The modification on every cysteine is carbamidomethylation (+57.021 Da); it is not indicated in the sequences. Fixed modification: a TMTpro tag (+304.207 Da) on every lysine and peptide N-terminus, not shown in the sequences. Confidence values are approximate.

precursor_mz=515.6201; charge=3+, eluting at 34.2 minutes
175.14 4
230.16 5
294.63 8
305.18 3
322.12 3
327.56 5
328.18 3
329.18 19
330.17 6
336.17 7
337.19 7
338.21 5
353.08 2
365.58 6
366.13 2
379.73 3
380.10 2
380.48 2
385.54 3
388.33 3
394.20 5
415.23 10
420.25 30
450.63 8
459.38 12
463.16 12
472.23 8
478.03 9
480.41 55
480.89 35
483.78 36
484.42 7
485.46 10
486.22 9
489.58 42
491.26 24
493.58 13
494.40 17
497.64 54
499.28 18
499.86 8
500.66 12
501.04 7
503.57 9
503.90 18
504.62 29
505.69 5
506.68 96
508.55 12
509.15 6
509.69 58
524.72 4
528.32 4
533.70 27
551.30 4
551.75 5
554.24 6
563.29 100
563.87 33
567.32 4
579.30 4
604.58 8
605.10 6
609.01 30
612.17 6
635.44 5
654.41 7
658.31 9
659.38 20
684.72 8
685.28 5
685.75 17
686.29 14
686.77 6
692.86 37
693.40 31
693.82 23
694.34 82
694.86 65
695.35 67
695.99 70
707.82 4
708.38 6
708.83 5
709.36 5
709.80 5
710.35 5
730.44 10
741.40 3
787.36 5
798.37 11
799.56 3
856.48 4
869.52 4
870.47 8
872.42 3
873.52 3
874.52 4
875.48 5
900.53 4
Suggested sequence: DAPAAGSSVRPGR
Probability: 99%
Competing matches: none
Mods: only the fixed ones; Formula: C58[13C]7H110N20[15N]2O21; Cleavages seen: 9 of 12; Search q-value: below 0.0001; Protein match: Putative cobalt transporter CbtA (KY5_8053, A0A291QMX1); Residues: 250-262; Taxon: Streptomyces formicae; Stretches of unproven order: P3-A4, S8-V9, P11-G12
Fragment annotation:
175.14  y1
329.18  y3
379.73  y7²⁺
420.25  b1
463.16  a2
472.23  b8-H2O²⁺
485.46  y4
491.26  b2
509.69  prec-H2O³⁺
563.29  y12²⁺
609.01  b10²⁺
659.38  b4
685.75  b12²⁺
730.44  b5
787.36  b6
874.52  b7

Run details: The origin of the sample is Streptomyces formicae. Conditions of this sample: material: whole-cell biomass; medium: SFM agar; time: 5 days growth. Proteins were digested with trypsin. The peptide ions were fragmented by CID; the mass spectrometer was Orbitrap Eclipse. MS2 resolution: low (0.5 m/z tolerance).